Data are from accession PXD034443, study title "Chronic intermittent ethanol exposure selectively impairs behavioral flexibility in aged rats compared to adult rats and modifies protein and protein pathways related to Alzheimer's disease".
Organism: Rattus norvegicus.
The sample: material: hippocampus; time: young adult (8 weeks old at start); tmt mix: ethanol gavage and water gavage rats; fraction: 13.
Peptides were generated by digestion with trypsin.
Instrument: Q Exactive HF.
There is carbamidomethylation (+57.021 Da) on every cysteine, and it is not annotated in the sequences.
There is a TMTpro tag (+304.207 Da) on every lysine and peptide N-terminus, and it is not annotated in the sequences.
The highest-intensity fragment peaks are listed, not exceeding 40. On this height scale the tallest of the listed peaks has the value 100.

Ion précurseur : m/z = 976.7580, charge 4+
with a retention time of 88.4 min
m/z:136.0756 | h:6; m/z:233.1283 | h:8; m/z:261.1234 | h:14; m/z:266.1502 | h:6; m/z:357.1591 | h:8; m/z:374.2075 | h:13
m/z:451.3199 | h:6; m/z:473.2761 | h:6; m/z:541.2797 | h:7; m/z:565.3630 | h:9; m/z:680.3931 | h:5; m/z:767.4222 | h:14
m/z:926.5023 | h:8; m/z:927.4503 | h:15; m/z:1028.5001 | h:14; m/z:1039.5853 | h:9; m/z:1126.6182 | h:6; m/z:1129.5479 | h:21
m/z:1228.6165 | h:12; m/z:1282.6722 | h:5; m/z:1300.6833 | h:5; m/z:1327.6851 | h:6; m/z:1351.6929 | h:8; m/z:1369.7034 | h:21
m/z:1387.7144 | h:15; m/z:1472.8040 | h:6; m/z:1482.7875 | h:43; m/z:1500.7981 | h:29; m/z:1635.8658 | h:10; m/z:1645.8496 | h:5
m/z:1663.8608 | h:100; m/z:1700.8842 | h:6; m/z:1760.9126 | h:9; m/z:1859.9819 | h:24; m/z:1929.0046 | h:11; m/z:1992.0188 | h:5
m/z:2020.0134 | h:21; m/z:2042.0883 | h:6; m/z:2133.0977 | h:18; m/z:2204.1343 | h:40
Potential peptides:
- ATPSAGHLSSSSIYPVCLAPYLVVTTCSDNK [very high, 99%]
Modified residues: only the fixed ones
Chemical formula: C159[13C]14H277N39[15N]4O54S2
Calculated monoisotopic mass: 3903.0044 Da
Explained intensity: 95%
Bond coverage: 21 of 30
Source protein: Dmx-like 2 (Dmxl2, F1M3W5)
Location: 995-1025
Taxon: Rattus norvegicus
Observed mass: 3903.003 Da
Order not shown by the fragments: A1-H7, P20-L22
Fragment matches: y1 at 451.3199, y2 at 565.3630, y3 at 680.3931, y4 at 767.4222, y5 at 927.4503, y6 at 1028.5001, y7 at 1129.5479, y8 at 1228.6165, y9 at 1327.6851, y12 at 1700.8842, b7 at 926.5023, b8 at 1039.5853, b9 at 1126.6182, b11 at 1300.6833, b12 at 1387.7144, b13 at 1500.7981, b14 at 1663.8608, b15 at 1760.9126, b16 at 1859.9819, b17 at 2020.0134, b18 at 2133.0977, b19 at 2204.1343, b11-H2O at 1282.6722, b12-H2O at 1369.7034, b13-H2O at 1482.7875, b14-H2O at 1645.8496, a13 at 1472.8040, a14 at 1635.8658, a17 at 1992.0188, int. YP-CO at 233.1283, int. YP at 261.1234, int. PVC at 357.1591, int. IYP at 374.2075, int. IYPV at 473.2761, int. PVCLA at 541.2797, imm. Y at 136.0756